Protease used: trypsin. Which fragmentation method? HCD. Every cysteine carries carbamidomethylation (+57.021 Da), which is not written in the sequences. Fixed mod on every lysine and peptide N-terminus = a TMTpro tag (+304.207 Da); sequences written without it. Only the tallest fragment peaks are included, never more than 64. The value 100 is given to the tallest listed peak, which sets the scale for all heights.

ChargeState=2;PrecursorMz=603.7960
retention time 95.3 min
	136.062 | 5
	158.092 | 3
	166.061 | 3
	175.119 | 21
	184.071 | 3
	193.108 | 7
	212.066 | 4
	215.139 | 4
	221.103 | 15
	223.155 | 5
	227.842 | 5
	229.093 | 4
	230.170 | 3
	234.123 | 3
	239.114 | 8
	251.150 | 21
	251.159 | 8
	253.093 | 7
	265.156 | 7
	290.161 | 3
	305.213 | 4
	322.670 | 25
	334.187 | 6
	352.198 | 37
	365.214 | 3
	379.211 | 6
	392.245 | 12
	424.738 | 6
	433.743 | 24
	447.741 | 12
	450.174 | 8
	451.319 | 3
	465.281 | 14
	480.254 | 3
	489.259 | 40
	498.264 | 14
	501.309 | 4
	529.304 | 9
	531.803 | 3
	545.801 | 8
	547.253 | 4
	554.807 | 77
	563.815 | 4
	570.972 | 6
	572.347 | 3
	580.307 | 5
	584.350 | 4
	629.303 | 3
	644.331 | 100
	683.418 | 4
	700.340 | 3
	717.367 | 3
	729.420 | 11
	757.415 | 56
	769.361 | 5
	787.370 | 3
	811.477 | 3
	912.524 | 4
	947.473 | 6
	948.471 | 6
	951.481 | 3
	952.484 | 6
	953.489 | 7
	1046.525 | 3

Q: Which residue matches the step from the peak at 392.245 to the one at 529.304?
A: The peaks are 137.059 apart, matching histidine (H) with residue mass 137.059.

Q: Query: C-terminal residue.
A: Leucine or isoleucine, L/I.

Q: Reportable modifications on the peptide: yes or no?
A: Yes. Modification entry: phosphorylation on T6.

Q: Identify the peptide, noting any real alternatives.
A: SHDLHT(ph)L
ID confidence: near certain

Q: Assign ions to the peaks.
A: 644.331 [b3] | 554.807 [prec-98^2] | 757.415 [b4] | 489.259 [b6-98^2] | 352.198 [y3-98] | 251.150 [LH internal] | 465.281 [y4-98] | 447.741 [b5^2] | 392.245 [b1] | 729.420 [a4] | 529.304 [b2] | 450.174 [y3] | 253.093 [HD internal] | 379.211 [b4^2] | 223.155 [LH-28 internal] | 580.307 [y5-98] | 215.139 [y2-98] | 305.213 [cleaved tag] | 501.309 [a2] | 717.367 [y6-98]

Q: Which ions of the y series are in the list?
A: y3.